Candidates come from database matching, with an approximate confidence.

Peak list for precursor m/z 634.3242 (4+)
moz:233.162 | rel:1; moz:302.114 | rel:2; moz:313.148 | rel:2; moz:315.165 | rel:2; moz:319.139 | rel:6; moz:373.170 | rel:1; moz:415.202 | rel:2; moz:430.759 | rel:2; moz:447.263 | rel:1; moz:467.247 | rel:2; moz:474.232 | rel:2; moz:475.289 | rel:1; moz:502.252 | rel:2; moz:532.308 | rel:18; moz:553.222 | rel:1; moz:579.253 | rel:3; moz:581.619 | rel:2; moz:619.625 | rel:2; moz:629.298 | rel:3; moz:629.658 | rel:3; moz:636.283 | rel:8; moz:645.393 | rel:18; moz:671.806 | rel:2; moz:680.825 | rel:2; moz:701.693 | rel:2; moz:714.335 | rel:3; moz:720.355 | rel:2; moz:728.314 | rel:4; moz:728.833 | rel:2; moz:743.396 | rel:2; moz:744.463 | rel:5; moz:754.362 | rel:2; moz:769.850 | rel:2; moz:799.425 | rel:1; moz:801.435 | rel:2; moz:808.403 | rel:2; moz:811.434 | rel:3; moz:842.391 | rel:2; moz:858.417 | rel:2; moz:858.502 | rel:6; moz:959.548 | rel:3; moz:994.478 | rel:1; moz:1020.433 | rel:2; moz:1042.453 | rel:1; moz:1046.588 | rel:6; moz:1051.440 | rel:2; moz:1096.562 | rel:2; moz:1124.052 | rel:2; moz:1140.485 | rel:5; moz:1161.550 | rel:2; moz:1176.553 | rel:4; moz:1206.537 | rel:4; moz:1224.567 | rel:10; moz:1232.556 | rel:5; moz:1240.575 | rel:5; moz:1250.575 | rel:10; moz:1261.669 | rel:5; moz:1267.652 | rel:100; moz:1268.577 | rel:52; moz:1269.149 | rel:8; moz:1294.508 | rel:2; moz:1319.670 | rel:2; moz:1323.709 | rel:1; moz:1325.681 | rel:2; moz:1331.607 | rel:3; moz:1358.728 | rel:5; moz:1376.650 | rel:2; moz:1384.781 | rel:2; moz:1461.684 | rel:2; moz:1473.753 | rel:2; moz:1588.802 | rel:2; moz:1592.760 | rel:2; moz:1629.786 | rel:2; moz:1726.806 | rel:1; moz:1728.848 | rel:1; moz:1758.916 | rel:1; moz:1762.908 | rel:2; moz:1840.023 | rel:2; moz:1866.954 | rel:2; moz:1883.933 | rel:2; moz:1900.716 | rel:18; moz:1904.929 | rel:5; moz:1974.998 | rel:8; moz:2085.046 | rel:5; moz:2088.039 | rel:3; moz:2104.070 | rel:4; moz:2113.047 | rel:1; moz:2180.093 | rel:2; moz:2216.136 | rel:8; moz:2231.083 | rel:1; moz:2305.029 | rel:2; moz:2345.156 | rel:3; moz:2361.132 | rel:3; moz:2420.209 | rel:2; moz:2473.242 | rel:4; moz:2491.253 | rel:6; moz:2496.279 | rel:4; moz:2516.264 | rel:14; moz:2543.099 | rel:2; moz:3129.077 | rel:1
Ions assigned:
- 302.114: b3-NH3
- 315.165: int. TNV
- 319.139: b3
- 415.202: b4-NH3
- 475.289: y4
- 502.252: int. SLK(+58.01)D
- 532.308: y5
- 629.298: b6-H2O
- 645.393: y6
- 680.825: b12++
- 701.693: y19+++
- 744.463: y7
- 858.502: y8
- 959.548: y9
- 1046.588: y10
- 1176.553: b10
- 1261.669: y12
- 1358.728: y13
- 1473.753: y14
- 1588.802: y15
- 1974.998: y18
- 2085.046: y19-H2O
- 2216.136: y20
- 2420.209: y22
First choice: NGFIQSLK(+58.01)DDPSQSTNVLGEAKK
ID confidence: 0.70
Runners-up: none

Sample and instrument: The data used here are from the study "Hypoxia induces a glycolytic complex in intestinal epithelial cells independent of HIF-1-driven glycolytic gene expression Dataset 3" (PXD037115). The sample under study is from Homo sapiens. The study asks how hypoxia promotes glycolysis beyond HIF-1-driven transcription of glycolytic enzymes. Rate-limiting glycolytic enzymes were immunoprecipitated from Caco-2 intestinal epithelial cells kept in normoxia or hypoxia (1% O2), and their interactomes were analysed by mass spectrometry. Experimental condition: strain: Caco-2; material: cells. Enzyme used for proteolysis: trypsin. Spectra from Q Exactive. Where isotope peaks gave a fragment's charge, it was converted to its singly charged m/z.